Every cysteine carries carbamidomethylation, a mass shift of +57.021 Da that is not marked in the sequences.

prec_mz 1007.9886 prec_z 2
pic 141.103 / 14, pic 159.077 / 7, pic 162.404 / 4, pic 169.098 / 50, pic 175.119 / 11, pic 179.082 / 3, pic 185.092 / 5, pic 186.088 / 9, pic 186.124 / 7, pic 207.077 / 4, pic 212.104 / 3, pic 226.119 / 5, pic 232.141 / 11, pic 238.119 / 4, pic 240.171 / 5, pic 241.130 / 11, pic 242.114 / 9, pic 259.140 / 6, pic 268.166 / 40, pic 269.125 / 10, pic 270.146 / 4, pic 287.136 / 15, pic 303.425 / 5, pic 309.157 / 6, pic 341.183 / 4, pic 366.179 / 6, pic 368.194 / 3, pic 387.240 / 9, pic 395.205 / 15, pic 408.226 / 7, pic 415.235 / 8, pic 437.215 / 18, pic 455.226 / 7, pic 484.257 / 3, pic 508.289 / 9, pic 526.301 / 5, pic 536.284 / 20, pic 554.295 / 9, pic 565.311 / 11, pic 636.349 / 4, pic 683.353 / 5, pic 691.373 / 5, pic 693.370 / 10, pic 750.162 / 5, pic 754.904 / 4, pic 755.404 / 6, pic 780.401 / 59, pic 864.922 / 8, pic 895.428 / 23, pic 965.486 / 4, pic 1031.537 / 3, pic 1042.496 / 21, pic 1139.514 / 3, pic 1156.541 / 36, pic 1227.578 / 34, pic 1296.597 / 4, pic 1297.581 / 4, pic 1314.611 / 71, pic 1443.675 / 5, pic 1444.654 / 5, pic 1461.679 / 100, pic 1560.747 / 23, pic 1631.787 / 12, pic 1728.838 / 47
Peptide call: GAGTPAVFSANFDSGAGLYGR
How sure: 0.99
Molecular formula: C89H131N25O29
Calculated mass: 2013.9545 Da
Precursor error: +4.1 ppm
Matched intensity: 86%
Neutral mass: 2013.963 Da
Stretches of unproven order: G1-G3
Fragment matches: 175.119 (y1), 232.141 (y2), 395.205 (y3), 508.289 (y4), 565.311 (y5), 636.349 (y6), 693.370 (y7), 780.401 (y8), 895.428 (y9), 1042.496 (y10), 1156.541 (y11), 1227.578 (y12), 1314.611 (y13), 1461.679 (y14), 1560.747 (y15), 1631.787 (y16), 1728.838 (y17), 864.922 (y17^2), 186.088 (b3), 287.136 (b4), 455.226 (b6), 554.295 (b7), 1139.514 (y11-NH3), 1296.597 (y13-H2O), 1297.581 (y13-NH3), 1443.675 (y14-H2O), 1444.654 (y14-NH3), 269.125 (b4-H2O), 366.179 (b5-H2O), 437.215 (b6-H2O), 536.284 (b7-H2O), 683.353 (b8-H2O), 259.140 (a4), 526.301 (a7), 141.103 (int PA-CO), 159.077 (int GT), 169.098 (int PA), 268.166 (int PAV), 270.146 (int TPA), 415.235 (int PAVF)

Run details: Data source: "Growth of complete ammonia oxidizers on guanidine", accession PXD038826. Sample source (organism): Candidatus Nitrospira inopinata. The protease here was trypsin. Fragmentation: HCD; instrument: Q Exactive HF.